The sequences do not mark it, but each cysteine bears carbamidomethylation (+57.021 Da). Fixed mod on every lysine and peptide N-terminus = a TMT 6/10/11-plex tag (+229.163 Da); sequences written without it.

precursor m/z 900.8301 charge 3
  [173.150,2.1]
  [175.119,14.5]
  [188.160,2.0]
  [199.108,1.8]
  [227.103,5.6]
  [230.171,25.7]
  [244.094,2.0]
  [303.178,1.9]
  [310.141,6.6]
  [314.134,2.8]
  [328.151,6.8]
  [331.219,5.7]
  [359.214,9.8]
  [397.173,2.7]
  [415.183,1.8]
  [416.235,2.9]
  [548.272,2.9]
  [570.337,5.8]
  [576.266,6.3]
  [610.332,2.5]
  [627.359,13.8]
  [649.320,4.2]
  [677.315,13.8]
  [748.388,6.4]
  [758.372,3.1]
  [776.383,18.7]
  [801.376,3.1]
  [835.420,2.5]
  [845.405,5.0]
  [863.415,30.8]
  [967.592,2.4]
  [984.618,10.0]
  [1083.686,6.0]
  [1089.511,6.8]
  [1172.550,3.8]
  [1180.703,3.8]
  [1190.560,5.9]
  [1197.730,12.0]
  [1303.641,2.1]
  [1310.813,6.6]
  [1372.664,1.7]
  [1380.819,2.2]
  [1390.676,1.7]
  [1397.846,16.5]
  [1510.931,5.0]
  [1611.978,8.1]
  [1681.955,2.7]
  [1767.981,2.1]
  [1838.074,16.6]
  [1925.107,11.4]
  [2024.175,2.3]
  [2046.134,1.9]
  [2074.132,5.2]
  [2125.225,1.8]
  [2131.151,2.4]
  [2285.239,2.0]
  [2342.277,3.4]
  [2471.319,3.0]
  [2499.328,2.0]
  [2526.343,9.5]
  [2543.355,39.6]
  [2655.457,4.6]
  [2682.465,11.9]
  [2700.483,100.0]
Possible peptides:
1) EGCTVSPETISLNVKGPGLQR [very high]
Modifications: only the fixed ones
Molecular formula: C110[13C]8H200N30[15N]2O37S
Monoisotopic mass: 2699.4682 Da
Mass error: +0.1 ppm
Intensity explained: 84%
Cleavages seen: 18 of 20
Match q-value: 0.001
Taxon: Homo sapiens
Measured neutral mass: 2699.468 Da
Residues whose order the peaks leave open: P7-E8, P17-G18
Peak annotations: 175.12 y1 | 199.11 PE-CO internal | 227.10 PE internal | 230.17 whole tag | 303.18 y2 | 310.14 PET-H2O internal | 314.13 SPE internal | 328.15 PET internal | 331.22 a1 | 359.21 b1 | 415.18 SPET internal | 416.24 b2 | 548.27 a3 | 570.34 y5 | 576.27 b3 | 610.33 y6-NH3 | 627.36 y6 | 649.32 a4 | 677.32 b4 | 748.39 a5 | 758.37 b5-H2O | 776.38 b5 | 835.42 a6 | 845.41 b6-H2O | 863.42 b6 | 967.59 y7-NH3 | 984.62 y7 | 1083.69 y8 | 1089.51 b8 | 1172.55 b9-H2O | 1180.70 y9-NH3 | 1190.56 b9 | 1197.73 y9 | 1303.64 b10 | 1310.81 y10 | 1372.66 b11-H2O | 1380.82 y11-NH3 | 1390.68 b11 | 1397.85 y11 | 1510.93 y12 | 1611.98 y13 | 1838.07 y15 | 1925.11 y16 | 2024.18 y17 | 2046.13 a15 | 2074.13 b15 | 2125.23 y18 | 2131.15 b16 | 2285.24 b18 | 2342.28 y20 | 2700.48 parent

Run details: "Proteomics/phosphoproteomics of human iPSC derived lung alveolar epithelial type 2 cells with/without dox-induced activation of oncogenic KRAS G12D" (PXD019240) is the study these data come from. The analysed material came from Homo sapiens. Sample conditions: strain: iPSC line with NKX2-1 GFP and SFTPC tdTomato reporters; material: iPSC-derived alveolar epithelial type 2 cells; genotype: doxycycline-inducible KRAS G12D in AAVS1; extract: whole proteome; tmt mix: doxycycline vs vehicle. Digestion enzyme: trypsin. Which instrument? Q Exactive HF-X. Charge deconvolution was applied to those fragments whose charge was readable.